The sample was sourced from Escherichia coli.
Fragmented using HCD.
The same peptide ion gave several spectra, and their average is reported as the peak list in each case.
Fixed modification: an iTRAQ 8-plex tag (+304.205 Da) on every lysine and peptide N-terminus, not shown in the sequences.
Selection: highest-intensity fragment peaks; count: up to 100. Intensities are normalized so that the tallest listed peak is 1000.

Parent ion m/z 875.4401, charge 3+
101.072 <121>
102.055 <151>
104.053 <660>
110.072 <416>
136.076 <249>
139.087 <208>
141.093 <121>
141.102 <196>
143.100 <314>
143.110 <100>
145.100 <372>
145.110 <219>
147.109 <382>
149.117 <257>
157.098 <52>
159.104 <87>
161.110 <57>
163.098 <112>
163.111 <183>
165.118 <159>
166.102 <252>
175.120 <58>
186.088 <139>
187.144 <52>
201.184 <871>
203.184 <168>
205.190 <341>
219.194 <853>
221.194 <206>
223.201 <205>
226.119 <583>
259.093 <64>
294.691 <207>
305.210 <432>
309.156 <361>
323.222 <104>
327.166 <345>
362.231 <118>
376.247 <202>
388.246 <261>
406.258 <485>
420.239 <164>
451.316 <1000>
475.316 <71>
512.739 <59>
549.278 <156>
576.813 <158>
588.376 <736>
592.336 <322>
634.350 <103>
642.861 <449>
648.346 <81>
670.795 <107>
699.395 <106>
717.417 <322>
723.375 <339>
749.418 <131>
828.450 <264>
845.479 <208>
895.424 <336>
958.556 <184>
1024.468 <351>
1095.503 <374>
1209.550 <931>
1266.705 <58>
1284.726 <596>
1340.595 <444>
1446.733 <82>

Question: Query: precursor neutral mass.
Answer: Mass (neutral) 2623.298 Da, computed as (m/z − 1.00728) × 3.

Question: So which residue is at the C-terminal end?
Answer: Lysine, K.

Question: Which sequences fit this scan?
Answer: TWMGDEANMPQTLQEHK
How sure: 0.99
Runners-up: n/a

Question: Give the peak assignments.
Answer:
ion	m/z
Imm-Q	101.072
Imm-E	102.055
Imm-M	104.053
Imm-H	110.072
internal-AN	186.088
internal-PQ	226.119
y2(2+)	294.691
cleaved tag	305.210
internal-PQT-18	309.156
internal-PQT	327.166
b1	406.258
y1	451.316
y2	588.376
b2	592.336
y8-17(2+)	634.350
y8(2+)	642.861
y3	717.417
b3	723.375
y4-17	828.450
y4	845.479
b5	895.424
y5	958.556
b6	1024.468
b7	1095.503
b8	1209.550
y8-18	1266.705
y8	1284.726
b9	1340.595